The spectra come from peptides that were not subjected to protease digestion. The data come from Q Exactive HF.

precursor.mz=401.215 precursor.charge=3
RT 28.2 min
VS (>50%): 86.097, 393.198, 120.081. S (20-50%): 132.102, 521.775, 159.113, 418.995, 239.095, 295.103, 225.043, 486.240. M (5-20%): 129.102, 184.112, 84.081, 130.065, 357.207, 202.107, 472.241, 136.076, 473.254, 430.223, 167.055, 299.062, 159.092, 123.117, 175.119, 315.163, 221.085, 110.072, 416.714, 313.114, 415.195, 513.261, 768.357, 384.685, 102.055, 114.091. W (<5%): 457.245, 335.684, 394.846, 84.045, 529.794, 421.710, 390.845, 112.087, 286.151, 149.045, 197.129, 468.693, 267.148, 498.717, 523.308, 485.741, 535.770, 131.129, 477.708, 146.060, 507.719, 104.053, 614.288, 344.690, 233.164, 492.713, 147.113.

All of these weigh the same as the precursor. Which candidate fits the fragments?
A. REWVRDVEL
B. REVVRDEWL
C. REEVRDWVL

C
Match counts for b and y ions: 4 for A, 3 for B and 8 for C.

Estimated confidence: near certain
Explained peaks: 132.102 is y1 | 344.690 is y5^2 | 286.151 is b2 | 415.195 is b3 | 335.684 is b5^2 | 393.198 is b6^2 | 486.240 is b7^2 | 535.770 is b8^2 | 114.091 is y1-H2O | 768.357 is b6-NH3 | 384.685 is b6-NH3^2 | 84.045 is immonium E-H2O | 86.097 is immonium L/I | 102.055 is immonium E | 112.087 is immonium R-NH3 | 159.092 is immonium W